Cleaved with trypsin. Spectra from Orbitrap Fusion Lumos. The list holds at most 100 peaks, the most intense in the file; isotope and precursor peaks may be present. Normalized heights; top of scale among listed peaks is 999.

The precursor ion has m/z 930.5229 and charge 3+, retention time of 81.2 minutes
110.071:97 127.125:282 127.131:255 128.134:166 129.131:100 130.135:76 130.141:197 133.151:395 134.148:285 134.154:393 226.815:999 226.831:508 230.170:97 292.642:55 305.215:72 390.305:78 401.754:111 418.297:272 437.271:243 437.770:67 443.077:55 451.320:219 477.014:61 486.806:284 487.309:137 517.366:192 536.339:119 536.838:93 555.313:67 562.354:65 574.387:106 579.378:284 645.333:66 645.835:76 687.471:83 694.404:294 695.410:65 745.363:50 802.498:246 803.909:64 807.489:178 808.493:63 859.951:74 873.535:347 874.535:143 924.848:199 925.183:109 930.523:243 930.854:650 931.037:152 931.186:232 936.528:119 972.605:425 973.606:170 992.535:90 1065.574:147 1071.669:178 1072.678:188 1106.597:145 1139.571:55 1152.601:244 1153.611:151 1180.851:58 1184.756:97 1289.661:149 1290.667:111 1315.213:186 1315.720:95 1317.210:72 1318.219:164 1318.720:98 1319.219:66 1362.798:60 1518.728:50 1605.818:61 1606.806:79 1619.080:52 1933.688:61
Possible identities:
  [+304.2071]-IVGIDAVVLSTQHSEEIDQK[+304.2071] | 0.99
Modified residues: a TMTpro tag on the N-terminus and a TMTpro tag on K20
Chemical formula: C110[13C]14H207N27[15N]4O40
Calculated mass: 2788.5468 Da
Precursor mass error: +0.0 ppm
Matched intensity: 65%
Bond coverage: 17 of 19
Order not fixed by the main ion series: S10-Q12
Fragment assignments: 110.071 (imm. H); 127.125 (reporter); 127.131 (reporter); 128.134 (reporter); 129.131 (reporter); 130.135 (reporter); 130.141 (reporter); 133.151 (reporter); 134.148 (reporter); 134.154 (reporter); 305.215 (intact tag); 390.305 (a1); 418.297 (b1); 451.320 (y1); 517.366 (b2); 562.354 (y2-NH3); 574.387 (b3); 579.378 (y2); 645.333 (y8++); 645.835 (y8++ M+1); 687.471 (b4); 694.404 (y3); 695.410 (y3 M+1); 802.498 (b5); 807.489 (y4); 808.493 (y4 M+1); 859.951 (y12++); 873.535 (b6); 874.535 (b6 M+1); 924.848 (parent-NH3+++); 925.183 (parent-NH3+++ M+1); 930.523 (parent+++); 930.854 (parent+++ M+1); 931.186 (parent+++ M+2); 936.528 (y5); 972.605 (b7); 973.606 (b7 M+1); 1065.574 (y6); 1071.669 (b8); 1072.678 (b8 M+1); 1152.601 (y7); 1153.611 (y7 M+1); 1184.756 (b9); 1289.661 (y8); 1290.667 (y8 M+1)